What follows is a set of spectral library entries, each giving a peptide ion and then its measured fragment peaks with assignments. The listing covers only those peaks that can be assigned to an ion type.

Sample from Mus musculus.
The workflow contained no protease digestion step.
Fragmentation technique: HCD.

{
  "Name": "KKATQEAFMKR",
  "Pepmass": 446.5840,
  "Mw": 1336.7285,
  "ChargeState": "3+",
  "msms": [[102.056, 7, "immonium E"], [120.081, 29, "immonium F"], [129.103, 100, "b2^2"], [145.097, 7, "int(AT-28)"], [155.082, 7, "int(AT-18)"], [173.092, 8, "int(AT)"], [175.119, 41, "y1"], [200.140, 5, "int(KA)"], [217.631, 4, "y3^2"], [230.114, 7, "int(TQ)"], [240.171, 6, "b2-17"], [257.197, 5, "b2"], [258.109, 4, "int(QE)"], [291.165, 23, "y4^2"], [303.214, 17, "y2"], [326.684, 25, "y5^2"], [335.182, 6, "b6-17^2"], [343.696, 4, "b6^2"], [370.701, 4, "b7-17^2"], [379.214, 4, "b7^2"], [382.200, 5, "y6-18^2"], [434.255, 44, "y3"], [440.581, 4, "precursor-18^3"], [440.908, 40, "precursor-17^3"], [455.235, 4, "y7^2"], [505.759, 11, "y8^2"], [532.272, 5, "y9-18^2"], [541.277, 30, "y9^2"], [581.324, 63, "y4"], [596.320, 6, "y10-18^2"], [596.811, 6, "y10-17^2"], [605.325, 46, "y10^2"], [652.361, 38, "y5"], [686.384, 6, "b6"], [757.421, 4, "b7"], [781.403, 22, "y6"], [909.462, 7, "y7"], [1010.510, 6, "y8"], [1081.547, 4, "y9"]]
}
Assignment confidence: secure

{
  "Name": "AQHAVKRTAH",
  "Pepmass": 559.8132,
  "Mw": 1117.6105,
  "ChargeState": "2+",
  "msms": [[110.072, 43, "immonium H"], [156.077, 51, "y1"], [183.077, 12, "b2-17"], [200.103, 14, "b2"], [209.104, 18, "y2-18"], [227.115, 6, "y2"], [308.172, 3, "int(HAV)"], [319.152, 14, "b3-18"], [328.162, 2, "y3"], [337.163, 24, "b3"], [391.736, 18, "y7^2"], [408.200, 15, "b4"], [451.261, 2, "y8-18^2"], [451.752, 5, "y8-17^2"], [460.266, 100, "y8^2"], [473.766, 2, "b9-17^2"], [479.273, 2, "a5"], [482.278, 5, "b9^2"], [484.263, 8, "y4"], [507.268, 10, "b5"], [515.779, 4, "y9-17^2"], [524.295, 7, "y9^2"], [550.805, 9, "precursor-18^2"], [612.359, 19, "y5"], [711.427, 26, "y6"], [764.454, 5, "y7-18"], [782.465, 44, "y7"], [919.525, 28, "y8"], [935.556, 5, "a9"], [963.550, 20, "b9"]]
}
Assignment confidence: secure

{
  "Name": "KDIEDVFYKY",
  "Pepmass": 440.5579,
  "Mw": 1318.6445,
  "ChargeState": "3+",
  "msms": [[101.108, 3, "a1"], [102.055, 5, "immonium E"], [120.081, 100, "immonium F"], [136.076, 20, "immonium Y"], [182.081, 2, "y1"], [201.123, 5, "int(DI-28)"], [226.119, 6, "b2-18"], [227.103, 3, "b2-17"], [229.118, 3, "int(DI)"], [237.123, 2, "y3^2"], [244.129, 10, "b2"], [247.144, 6, "int(VF)"], [283.144, 12, "int(FY-28)"], [292.166, 28, "y2-18"], [293.150, 6, "y2-17"], [310.176, 42, "y2"], [310.658, 11, "y4^2"], [311.139, 4, "int(FY)"], [329.218, 2, "a3"], [339.203, 4, "b3-18"], [357.213, 15, "b3"], [358.161, 4, "int(DIE)"], [468.245, 3, "b4-18"], [473.188, 3, "int(DIED)"], [473.240, 24, "y3"], [486.256, 9, "b4"], [583.273, 8, "b5-18"], [601.283, 61, "b5"], [620.308, 23, "y4"], [672.356, 3, "a6"], [682.341, 3, "b6-18"], [700.351, 14, "b6"]]
}
Assignment confidence: secure

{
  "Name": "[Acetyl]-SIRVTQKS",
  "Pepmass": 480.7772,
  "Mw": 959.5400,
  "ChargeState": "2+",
  "msms": [[101.072, 6, "immonium Q"], [102.056, 6, "a1"], [106.050, 8, "y1"], [130.050, 19, "b1"], [216.135, 14, "y2-18"], [217.119, 10, "y2-17"], [225.124, 9, "b2-18"], [234.145, 39, "y2"], [291.174, 5, "b5-18^2"], [399.236, 34, "b3"], [470.309, 12, "a4"], [471.773, 26, "precursor-18^2"], [472.263, 29, "precursor-17^2"], [498.304, 24, "b4"], [571.357, 11, "a5"], [581.341, 21, "b5-18"], [599.352, 48, "b5"], [699.416, 26, "a6"], [709.400, 7, "b6-18"], [727.411, 100, "b6"], [855.506, 5, "b7"]]
}
Assignment confidence: secure